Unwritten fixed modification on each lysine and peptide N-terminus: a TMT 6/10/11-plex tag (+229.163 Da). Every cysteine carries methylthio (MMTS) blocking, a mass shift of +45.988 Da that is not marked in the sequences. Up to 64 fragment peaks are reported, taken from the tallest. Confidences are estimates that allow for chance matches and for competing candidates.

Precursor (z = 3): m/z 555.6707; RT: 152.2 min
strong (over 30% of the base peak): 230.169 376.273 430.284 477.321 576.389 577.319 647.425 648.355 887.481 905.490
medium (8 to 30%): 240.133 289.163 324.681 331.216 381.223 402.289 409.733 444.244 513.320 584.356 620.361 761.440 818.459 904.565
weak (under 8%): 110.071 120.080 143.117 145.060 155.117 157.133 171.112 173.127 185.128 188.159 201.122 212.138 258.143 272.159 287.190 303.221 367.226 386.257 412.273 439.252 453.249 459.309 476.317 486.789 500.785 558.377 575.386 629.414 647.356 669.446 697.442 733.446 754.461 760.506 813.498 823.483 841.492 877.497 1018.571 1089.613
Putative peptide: TVM[Oxidation]ALGSLAVTK
Assignment confidence: 99%
Mods: oxidation on M3; Theoretical neutral mass: 1663.9948 Da; Mass error: -2.7 ppm; Intensity explained: 81%; Bonds covered: 11 of 11; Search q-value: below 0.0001; Neutral mass: 1663.990 Da
Assignments: 477.321 = y2, 648.355 = b4, 576.389 = y3, 647.425 = y4, 430.284 = b2, 376.273 = y1, 577.319 = b3, 887.481 = b7-H2O, 905.490 = b7, 230.169 = tag ion, 331.216 = b1, 513.320 = b3-CH4SO, 584.356 = b4-CH4SO, 761.440 = b5, 818.459 = b6, 402.289 = a2, 620.361 = a4, 240.133 = LGS-H2O internal, 904.565 = y7, 173.127 = SL-CO internal, 697.442 = b5-CH4SO, 201.122 = SL internal, 1089.613 = b9, 303.221 = a1, 143.117 = LG-CO internal, 754.461 = b6-CH4SO, 760.506 = y5, 1018.571 = b8, 841.492 = b7-CH4SO, 185.128 = AL internal, 412.273 = b2-H2O, 171.112 = LG internal, 157.133 = AL-CO internal, 877.497 = a7, 459.309 = y2-H2O, 258.143 = LGS internal, 145.060 = GS internal, 629.414 = y4-H2O, 558.377 = y3-H2O, 272.159 = SLA internal, 733.446 = a5

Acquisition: Organisms in this study: Mus musculus and Rattus norvegicus. Proteolysis: trypsin. Instrument | Q Exactive HF.